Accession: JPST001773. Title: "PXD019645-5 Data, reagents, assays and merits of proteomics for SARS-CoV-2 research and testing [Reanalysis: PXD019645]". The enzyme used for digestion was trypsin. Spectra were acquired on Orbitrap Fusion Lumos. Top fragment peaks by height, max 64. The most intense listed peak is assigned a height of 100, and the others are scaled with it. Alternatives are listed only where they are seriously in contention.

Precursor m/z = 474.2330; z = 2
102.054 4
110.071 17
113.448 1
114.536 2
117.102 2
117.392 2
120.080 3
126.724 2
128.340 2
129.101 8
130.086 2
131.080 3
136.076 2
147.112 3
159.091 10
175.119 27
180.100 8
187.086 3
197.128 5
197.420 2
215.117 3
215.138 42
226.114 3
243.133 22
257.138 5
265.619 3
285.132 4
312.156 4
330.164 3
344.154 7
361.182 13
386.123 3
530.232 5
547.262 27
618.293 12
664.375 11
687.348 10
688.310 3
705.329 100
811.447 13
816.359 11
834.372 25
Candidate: LESAWADR - 99%
Mods: none; Elemental formula: C41H62N12O14; Calculated mass: 946.4508 Da; Intensity explained: 73%; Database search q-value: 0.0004; Residues the ladder does not order: A6-D7
Annotated peaks: imm(E) at 102.054, imm(W) at 159.091, y1 at 175.119, a2 at 215.138, b2 at 243.133, y4-NH3(2+) at 265.619, b3-H2O at 312.156, b3 at 330.164, y3-NH3 at 344.154, y3 at 361.182, y4-NH3 at 530.232, y4 at 547.262, y5 at 618.293, y6-NH3 at 688.310, y6 at 705.329, y7-H2O at 816.359, y7 at 834.372